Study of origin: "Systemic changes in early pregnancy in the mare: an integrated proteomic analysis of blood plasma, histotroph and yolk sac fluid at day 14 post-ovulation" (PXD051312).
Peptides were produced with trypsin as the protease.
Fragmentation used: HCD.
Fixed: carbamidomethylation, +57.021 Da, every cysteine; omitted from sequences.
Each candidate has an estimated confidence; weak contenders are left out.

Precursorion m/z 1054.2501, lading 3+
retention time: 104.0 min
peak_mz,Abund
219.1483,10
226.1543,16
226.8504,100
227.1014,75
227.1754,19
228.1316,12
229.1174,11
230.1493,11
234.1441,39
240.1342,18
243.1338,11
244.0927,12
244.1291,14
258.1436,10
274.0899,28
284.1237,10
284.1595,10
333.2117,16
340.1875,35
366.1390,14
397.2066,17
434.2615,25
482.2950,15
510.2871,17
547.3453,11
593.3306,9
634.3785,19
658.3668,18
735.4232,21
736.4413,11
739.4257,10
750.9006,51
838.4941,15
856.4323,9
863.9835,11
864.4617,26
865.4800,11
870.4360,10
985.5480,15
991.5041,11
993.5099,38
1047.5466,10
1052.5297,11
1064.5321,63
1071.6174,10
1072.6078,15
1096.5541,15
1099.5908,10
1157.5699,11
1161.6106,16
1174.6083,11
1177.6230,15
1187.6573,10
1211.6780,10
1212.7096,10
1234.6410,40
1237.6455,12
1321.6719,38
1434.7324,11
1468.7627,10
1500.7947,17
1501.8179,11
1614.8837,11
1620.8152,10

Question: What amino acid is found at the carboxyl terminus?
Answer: K = lysine.

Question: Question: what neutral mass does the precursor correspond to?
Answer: It comes to 3159.728 Da, via (m/z − 1.00728) × 3.

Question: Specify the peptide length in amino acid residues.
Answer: The peptide is 30 residues long.

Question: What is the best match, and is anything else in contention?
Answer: ILPELGITKVFSLEADLSGIAEETSLTVSK (very high, 99%)

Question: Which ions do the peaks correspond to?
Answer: y10 = 1064.53, y12 = 1234.64, y2 = 234.14, y9 = 993.51, y13 = 1321.67, LPE internal = 340.19, y8 = 864.46, y4 = 434.26, y7 = 735.42, y6 = 634.38, b2 = 227.18, LSG-H2O internal = 240.13, PELG internal = 397.21, PELGI internal = 510.29, y3 = 333.21, y11 = 1177.62, b16++ = 863.98, y5 = 547.35, y16 = 1620.82, LSG internal = 258.14

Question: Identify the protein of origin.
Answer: Serpin family A member 1 (SERPINA1, F7CYP1), residues 329 to 358.

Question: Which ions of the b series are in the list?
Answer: b2 and b16.

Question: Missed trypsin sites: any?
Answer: 1 left uncut: after K9.

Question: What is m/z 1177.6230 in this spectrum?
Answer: Ion y11 is the peak at m/z 1177.6230: the last 11 residues (IAEETSLTVSK), charge 1+.